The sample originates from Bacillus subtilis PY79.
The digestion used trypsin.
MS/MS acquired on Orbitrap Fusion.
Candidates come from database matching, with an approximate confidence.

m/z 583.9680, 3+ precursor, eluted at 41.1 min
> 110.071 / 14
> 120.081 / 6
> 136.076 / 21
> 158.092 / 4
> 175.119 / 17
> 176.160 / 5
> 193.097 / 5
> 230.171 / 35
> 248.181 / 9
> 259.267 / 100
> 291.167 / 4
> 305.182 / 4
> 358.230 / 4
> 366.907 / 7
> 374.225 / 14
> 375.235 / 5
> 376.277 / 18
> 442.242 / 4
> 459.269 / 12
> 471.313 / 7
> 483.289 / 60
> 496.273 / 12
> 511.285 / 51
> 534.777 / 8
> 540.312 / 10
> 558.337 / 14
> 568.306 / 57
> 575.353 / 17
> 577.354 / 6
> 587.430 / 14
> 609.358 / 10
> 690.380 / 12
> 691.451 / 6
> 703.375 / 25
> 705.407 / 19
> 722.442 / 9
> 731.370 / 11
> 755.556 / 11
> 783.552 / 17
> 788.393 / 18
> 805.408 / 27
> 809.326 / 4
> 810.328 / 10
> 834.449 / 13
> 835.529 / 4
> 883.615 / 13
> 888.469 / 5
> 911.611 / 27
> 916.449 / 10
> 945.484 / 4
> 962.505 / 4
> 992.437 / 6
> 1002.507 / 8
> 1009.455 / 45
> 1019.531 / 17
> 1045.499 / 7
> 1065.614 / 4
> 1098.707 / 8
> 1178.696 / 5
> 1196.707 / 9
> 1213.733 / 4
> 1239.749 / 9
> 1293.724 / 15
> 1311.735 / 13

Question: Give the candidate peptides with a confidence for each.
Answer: [TMT6plex]-GSHGYGQEFVNAVR, probability 99%

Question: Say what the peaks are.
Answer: imm H at 110.071, imm F at 120.081, imm Y at 136.076, y1-17 at 158.092, y1 at 175.119, intact tag at 230.171, b2 at 374.225, y4-17 at 442.242, y4 at 459.269, a3 at 483.289, b3 at 511.285, a4 at 540.312, y5 at 558.337, b4 at 568.306, a5 at 703.375, y6 at 705.407, b5 at 731.370, b6 at 788.393, y7 at 834.449, b7 at 916.449, y8-17 at 945.484, y8 at 962.505, y9-17 at 1002.507, y9 at 1019.531, b8 at 1045.499

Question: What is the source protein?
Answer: Uncharacterized peptidase YuxL (yuxL, P39839), residues 469 to 482.

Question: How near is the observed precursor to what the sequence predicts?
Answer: The theoretical value, m/z 583.9672, yields a relative error of +1.4 ppm.

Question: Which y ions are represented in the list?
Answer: y1, y4, y5, y6, y7, y8 and y9.